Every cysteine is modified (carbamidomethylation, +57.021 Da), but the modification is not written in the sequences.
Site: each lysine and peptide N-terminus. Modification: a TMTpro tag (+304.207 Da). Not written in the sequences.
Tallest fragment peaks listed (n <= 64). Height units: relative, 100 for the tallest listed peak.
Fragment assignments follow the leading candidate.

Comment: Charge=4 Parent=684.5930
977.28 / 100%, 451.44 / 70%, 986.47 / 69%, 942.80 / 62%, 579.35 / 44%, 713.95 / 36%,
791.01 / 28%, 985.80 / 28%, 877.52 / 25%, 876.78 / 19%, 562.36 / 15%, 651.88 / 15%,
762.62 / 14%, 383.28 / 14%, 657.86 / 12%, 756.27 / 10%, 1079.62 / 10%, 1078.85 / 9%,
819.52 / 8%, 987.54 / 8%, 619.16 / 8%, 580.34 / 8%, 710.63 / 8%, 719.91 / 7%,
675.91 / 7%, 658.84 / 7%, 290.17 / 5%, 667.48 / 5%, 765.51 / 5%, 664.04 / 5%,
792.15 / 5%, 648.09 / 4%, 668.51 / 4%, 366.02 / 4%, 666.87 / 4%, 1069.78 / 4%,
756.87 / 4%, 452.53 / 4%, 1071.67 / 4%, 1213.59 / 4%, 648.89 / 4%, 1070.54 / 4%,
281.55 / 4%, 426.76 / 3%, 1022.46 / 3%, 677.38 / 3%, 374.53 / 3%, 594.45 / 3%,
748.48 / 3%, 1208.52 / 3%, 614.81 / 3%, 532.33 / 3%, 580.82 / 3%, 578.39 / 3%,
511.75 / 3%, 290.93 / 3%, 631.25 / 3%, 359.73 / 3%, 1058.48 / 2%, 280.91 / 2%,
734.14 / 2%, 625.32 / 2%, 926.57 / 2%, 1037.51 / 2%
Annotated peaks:
383.28: y3^2
451.44: y1
562.36: y2-NH3
579.35: y2
580.34: y2 M+1
756.27: y16-H2O^3
765.51: y3
791.01: b10^2
819.52: b11^2
876.78: b12^2
942.80: b13^2
977.28: b14-H2O^2
985.80: b14^2
1078.85: b15^2
1079.62: b6
Top candidate: FFDDLHCIDIGDMSWQK (99%)
PTMs: only the fixed ones
Theoretical neutral mass: 2734.3380 Da
Mass error: +1.8 ppm
Bond coverage: 8 of 16
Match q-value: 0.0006
Protein match: Rab9 effector protein with kelch motifs (Rabepk, Q8VCH5)
Residues: 224-240
Species: Mus musculus
Observed mass: 2734.343 Da
Stretches of unproven order: F1-H6, C7-I10

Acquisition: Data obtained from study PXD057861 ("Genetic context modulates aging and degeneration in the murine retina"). Derived from Mus musculus. Sample details: material: retina; mixed conditions: nine mouse strains at 4, 12 and 18 months, both sexes, plus pooled carrier channel. Digestion protease: trypsin. MS/MS on Orbitrap Eclipse, fragmentation by CID. MS2 resolution: low (0.5 m/z tolerance).